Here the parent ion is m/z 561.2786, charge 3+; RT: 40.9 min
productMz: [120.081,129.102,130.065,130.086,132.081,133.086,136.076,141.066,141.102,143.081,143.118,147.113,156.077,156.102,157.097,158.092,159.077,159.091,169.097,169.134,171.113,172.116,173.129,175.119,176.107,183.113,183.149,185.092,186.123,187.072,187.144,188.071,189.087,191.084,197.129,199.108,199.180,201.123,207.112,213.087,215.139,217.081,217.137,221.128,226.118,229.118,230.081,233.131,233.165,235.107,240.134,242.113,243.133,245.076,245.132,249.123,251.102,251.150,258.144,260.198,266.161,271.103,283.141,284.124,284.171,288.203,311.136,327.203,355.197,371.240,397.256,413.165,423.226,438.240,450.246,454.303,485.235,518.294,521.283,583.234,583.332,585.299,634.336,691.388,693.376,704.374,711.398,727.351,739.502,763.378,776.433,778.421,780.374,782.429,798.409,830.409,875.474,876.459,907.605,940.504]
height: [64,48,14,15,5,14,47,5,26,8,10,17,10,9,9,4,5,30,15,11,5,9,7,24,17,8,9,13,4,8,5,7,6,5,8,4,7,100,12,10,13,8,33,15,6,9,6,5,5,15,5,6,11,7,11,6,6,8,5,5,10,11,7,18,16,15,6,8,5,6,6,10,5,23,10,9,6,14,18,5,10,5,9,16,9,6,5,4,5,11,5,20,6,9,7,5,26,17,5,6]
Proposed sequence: DIPADETSAAQWLHK [0.98]
Theoretical neutral mass: 1680.8107 Da
Explained intensity: 27%
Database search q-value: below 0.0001
Protein: 1-acyl-sn-glycerol-3-phosphate acyltransferase gamma (Agpat3, Q9D517)
Species: Mus musculus
Order not shown by the fragments: D1-I2, P3-E6, S8-A9
Fragment annotation: y1-H2O = 129.102 | y1-NH3 = 130.086 | y1 = 147.113 | imm(W) = 159.091 | a2 = 201.123 | b2 = 229.118 | y2-H2O = 266.161 | int(PAD) = 284.124 | y2 = 284.171 | y3 = 397.256 | int(PADE) = 413.165 | y9++ = 521.283 | y4 = 583.332 | y5 = 711.398 | y13++ = 727.351 | y6 = 782.429 | y8 = 940.504

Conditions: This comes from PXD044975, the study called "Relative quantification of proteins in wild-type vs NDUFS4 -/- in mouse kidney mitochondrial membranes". Sample organism: Mus musculus. Digestion of the proteins employed trypsin. Run on Q Exactive HF, fragmented with HCD.